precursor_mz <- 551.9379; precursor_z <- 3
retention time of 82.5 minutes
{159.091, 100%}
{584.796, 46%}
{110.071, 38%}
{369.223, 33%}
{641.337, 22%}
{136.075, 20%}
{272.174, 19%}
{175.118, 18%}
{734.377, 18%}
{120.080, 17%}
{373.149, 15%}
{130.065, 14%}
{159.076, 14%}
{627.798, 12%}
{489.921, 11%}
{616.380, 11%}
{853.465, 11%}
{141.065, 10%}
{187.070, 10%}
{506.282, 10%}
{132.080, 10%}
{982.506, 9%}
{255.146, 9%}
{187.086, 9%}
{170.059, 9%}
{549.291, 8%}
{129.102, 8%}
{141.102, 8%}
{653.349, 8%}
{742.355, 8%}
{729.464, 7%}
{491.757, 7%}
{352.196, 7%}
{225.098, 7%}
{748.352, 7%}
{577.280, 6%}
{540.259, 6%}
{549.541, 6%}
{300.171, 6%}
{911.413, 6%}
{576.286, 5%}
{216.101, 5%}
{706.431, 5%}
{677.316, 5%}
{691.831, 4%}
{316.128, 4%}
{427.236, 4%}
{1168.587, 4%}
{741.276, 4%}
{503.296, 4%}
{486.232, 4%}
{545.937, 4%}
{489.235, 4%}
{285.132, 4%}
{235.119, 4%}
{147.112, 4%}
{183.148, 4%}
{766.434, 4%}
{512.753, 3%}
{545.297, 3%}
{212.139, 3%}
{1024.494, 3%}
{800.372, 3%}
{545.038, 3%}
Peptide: GEWIWESLFHPPR 0.90
Modified residues: none
Precursor mass error: -10.9 ppm
Intensity explained: 68%
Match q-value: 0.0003
Precursor neutral mass: 1652.792 Da
Peptide ends: one end was not made by the enzyme
Order not fixed by the main ion series: G1-E2
Annotated peaks: [(175.118, "y1"), (272.174, "y2"), (369.223, "y3"), (506.282, "y4"), (653.349, "y5"), (766.434, "y6"), (853.465, "y7"), (427.236, "y7^2"), (982.506, "y8"), (491.757, "y8^2"), (1168.587, "y9"), (584.796, "y9^2"), (641.337, "y10^2"), (734.377, "y11^2"), (489.921, "y11^3"), (187.070, "b2"), (373.149, "b3"), (486.232, "b4"), (691.831, "b11^2"), (255.146, "y2-NH3"), (352.196, "y3-NH3"), (576.286, "y9-NH3^2"), (159.076, "a2"), (545.937, "p-H2O^3"), (235.119, "internal HP"), (285.132, "internal FH"), (300.171, "internal WI"), (316.128, "internal EW"), (110.071, "H immonium"), (120.080, "F immonium"), (159.091, "W immonium")]

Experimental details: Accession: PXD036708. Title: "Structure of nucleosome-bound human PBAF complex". Organism(s): Homo sapiens. Experimental condition: strain: Expi293F; material: purified recombinant PBAF complex bound to acetylated nucleosome; treatment: DSS cross-linking with ADP-BeF3. The proteins were cleaved with trypsin. How were the spectra acquired? On Q Exactive, using HCD.